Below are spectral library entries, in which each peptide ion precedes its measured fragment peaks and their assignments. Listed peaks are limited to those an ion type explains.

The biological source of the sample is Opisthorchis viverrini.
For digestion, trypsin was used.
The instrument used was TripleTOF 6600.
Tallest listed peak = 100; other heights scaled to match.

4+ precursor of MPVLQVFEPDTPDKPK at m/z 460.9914
120.0813 50 imm F
197.1299 9 PV internal
213.0858 35 PD internal
244.1620 19 y2
277.1209 26 FE internal
314.1353 16 PDT internal
328.1627 28 b3
441.2461 19 b4
538.3002 9 y14³⁺
552.2812 12 b5-NH3
569.3114 63 b5
584.3439 63 y5
636.8288 13 y11²⁺
685.3890 33 y6
800.4257 10 y7
897.4687 100 y8
1008.5052 41 y9-H2O
1173.5656 26 y10
Estimated confidence: confident

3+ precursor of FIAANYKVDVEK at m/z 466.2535
120.0795 27 imm F
229.1201 4 VE internal
233.1605 24 a2
257.1277 2 AAN internal
261.1608 7 b2
332.1967 2 b3
497.7697 2 y8²⁺
589.3237 3 y5
717.4171 4 y6
977.4886 4 y8-NH3
1065.5427 7 y9
1136.5991 100 y10
1249.6810 17 y11
Estimated confidence: confident